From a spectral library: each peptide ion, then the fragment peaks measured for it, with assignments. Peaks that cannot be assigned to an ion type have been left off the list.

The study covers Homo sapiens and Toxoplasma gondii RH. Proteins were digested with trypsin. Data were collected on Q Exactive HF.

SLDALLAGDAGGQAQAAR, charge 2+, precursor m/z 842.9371
175.119:4 "y1"; 316.151:6 "b3"; 387.190:6 "b4"; 482.262:5 "b5-H2O"
758.390:16 "y8"; 829.428:35 "y9"; 944.458:16 "y10"; 984.442:5 "y11-NH3"
1001.478:86 "y11"; 1072.513:100 "y12"; 1185.595:68 "y13"
Posterior probability: 99%

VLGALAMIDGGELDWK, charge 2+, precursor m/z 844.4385
185.165:8 "a2"; 242.150:16 "internal LGA"; 270.182:15 "b3"; 333.194:21 "y2"
341.218:10 "b4"; 448.222:11 "y3"; 561.300:15 "y4"; 690.349:16 "y5"
804.389:59 "y7"; 902.385:18 "y8-NH3"; 919.419:81 "y8"; 1032.504:100 "y9"
1163.537:93 "y10"; 1234.570:50 "y11"
Posterior probability: 99%

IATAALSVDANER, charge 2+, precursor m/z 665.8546
175.119:5 "y1"; 244.130:4 "internal ATA"; 315.167:5 "internal ATAA"; 410.238:5 "b5-H2O"
489.242:25 "y4"; 604.271:15 "y5"; 703.338:19 "y6"; 790.371:100 "y7"
903.454:79 "y8"; 956.482:8 "y9-H2O"; 974.492:74 "y9"; 1045.528:38 "y10"
1146.579:31 "y11"; 1217.607:15 "y12"
Posterior probability: 99%

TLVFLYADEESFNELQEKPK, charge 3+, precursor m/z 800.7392
120.081:8 "immonium F"; 187.145:25 "a2"; 215.139:22 "b2"; 244.166:9 "y2"
314.208:8 "b3"; 629.351:12 "y5"; 742.443:9 "y6"; 832.396:25 "y14++"
913.927:28 "y15++"; 985.525:54 "y8"; 1132.598:36 "y9"; 1219.637:100 "y10"
1348.670:44 "y11"; 1477.722:29 "y12"; 1592.743:51 "y13"; 1663.780:49 "y14"
Posterior probability: 99%